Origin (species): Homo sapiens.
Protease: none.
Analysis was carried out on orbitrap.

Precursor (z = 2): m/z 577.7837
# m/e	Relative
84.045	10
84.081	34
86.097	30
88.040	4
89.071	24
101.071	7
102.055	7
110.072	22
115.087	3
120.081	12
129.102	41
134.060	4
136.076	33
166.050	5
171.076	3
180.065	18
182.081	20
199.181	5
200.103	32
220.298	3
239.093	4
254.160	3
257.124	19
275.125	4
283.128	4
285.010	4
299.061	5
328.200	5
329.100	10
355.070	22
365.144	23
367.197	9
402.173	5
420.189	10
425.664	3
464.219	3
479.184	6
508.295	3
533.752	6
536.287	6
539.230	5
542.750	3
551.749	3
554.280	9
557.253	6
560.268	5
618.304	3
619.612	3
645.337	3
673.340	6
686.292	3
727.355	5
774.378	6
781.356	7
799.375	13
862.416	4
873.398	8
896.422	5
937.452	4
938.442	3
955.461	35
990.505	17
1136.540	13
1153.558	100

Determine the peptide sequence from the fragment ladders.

The 2+ precursor at m/z 577.7837 corresponds to a neutral mass of 1153.553 Da.

Beginning at water plus a proton (19.018), read the y ions from the C-terminus:
y1 182.081: +163.063 = Y
y2 283.128: +101.047 = T
y3 420.189: +137.061 = H
y4 557.253: +137.064 = H
y5 686.292: +129.039 = E
y6 799.375: +113.083 = L/I
y ion 955.461: +156.086 = possibly R, or G + V (order not shown)
From the final y ion to the full peptide (MH+): 199.10 = possibly A + Q (order not shown)

Stepping through the b ions from the N-terminus, beginning from a proton (1.007):
b2 200.103: +199.096 = possibly A + Q (order not shown)
b3 257.124: +57.021 = G

Given the precursor mass, the b ion at 257.124 and the y ion at 799.375 break bonds that are 99.07 apart: V

Together the steps give (199.096 Da)GVLEHHTY, with each open stretch written as its mass. Each L may be isoleucine.

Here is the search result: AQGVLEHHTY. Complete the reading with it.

AQ weighs 199.096, for the gap of 199.096.
Whole peptide: calculated 1153.552 Da, measured 1153.553.

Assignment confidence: 99%
Annotation:
y8: 955.461
immonium Y: 136.076
b2: 200.103
immonium L/I: 86.097
immonium H: 110.072
y1: 182.081
b3: 257.124
y6: 799.375
y3: 420.189
immonium E-H2O: 84.045
immonium Q: 101.071
immonium E: 102.055
y6-H2O: 781.356
y4: 557.253
y9-NH3^2+: 533.752
y4-H2O: 539.230
y3-H2O: 402.173
y2: 283.128
y8-H2O: 937.452
y5: 686.292